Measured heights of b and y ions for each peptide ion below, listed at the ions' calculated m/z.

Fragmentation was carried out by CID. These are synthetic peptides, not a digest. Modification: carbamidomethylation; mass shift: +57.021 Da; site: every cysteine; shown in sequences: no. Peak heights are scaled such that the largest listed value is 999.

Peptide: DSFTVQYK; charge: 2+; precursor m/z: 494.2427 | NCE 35
147.113/77 <y1>
203.066/139 <b2>
269.155/9 <y4++>
310.176/218 <y2>
319.679/8 <y5++>
350.135/86 <b3>
393.213/186 <y6++>
436.729/177 <y7++>
438.235/316 <y3>
451.182/211 <b4>
537.303/506 <y4>
550.251/75 <b5>
638.351/999 <y5>
678.309/106 <b6>
785.419/539 <y6>
841.373/118 <b7>
872.451/17 <y7>

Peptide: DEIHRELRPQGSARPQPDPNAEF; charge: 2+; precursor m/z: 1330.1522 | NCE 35
480.209/1 <y4>
495.220/7 <b4>
577.262/19 <y5>
651.321/34 <b5>
666.344/3 <b11++>
692.289/1 <y6>
693.326/2 <y13++>
709.860/2 <b12++>
745.379/7 <b13++>
757.355/2 <y14++>
780.363/38 <b6>
789.341/14 <y7>
805.882/8 <y15++>
823.430/17 <b14++>
871.956/9 <b15++>
883.932/3 <y16++>
893.448/14 <b7>
935.985/93 <b16++>
940.474/11 <y17++>
984.512/350 <b17++>
1004.995/18 <y18++>
1014.453/42 <y9>
1042.025/999 <b18++>
1049.549/28 <b8>
1090.551/15 <b19++>
1146.601/5 <b9>
1147.573/67 <b20++>
1151.575/13 <y20++>
1170.554/17 <y10>
1183.091/205 <b21++>
1208.117/105 <y21++>
1241.591/16 <y11>
1272.639/433 <y22++>
1274.660/31 <b10>
1328.623/1 <y12>
1331.682/16 <b11>
1385.644/17 <y13>
1418.714/1 <b12>
1489.751/6 <b13>
1513.703/1 <y14>
1610.756/34 <y15>
1645.852/8 <b14>
1766.857/4 <y16>
1870.963/2 <b16>
1879.941/13 <y17>
1968.016/1 <b17>

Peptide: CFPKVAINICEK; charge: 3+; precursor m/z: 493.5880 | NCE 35
147.113/20 <y1>
267.131/17 <b4++>
275.139/20 <y4++>
276.155/42 <y2>
308.106/146 <b2>
316.665/16 <b5++>
332.160/42 <y5++>
352.183/44 <b6++>
405.159/67 <b3>
408.725/167 <b7++>
424.221/43 <y7++>
436.186/186 <y3>
465.747/412 <b8++>
473.755/61 <y8++>
522.289/60 <b9++>
533.254/55 <b4>
537.802/37 <y9++>
549.270/94 <y4>
586.329/999 <y10++>
602.304/90 <b10++>
632.323/109 <b5>
663.313/202 <y5>
666.826/92 <b11++>
703.360/101 <b6>
776.397/66 <y6>
816.444/32 <b7>
847.434/29 <y7>
930.487/19 <b8>
946.503/25 <y8>
1043.571/1 <b9>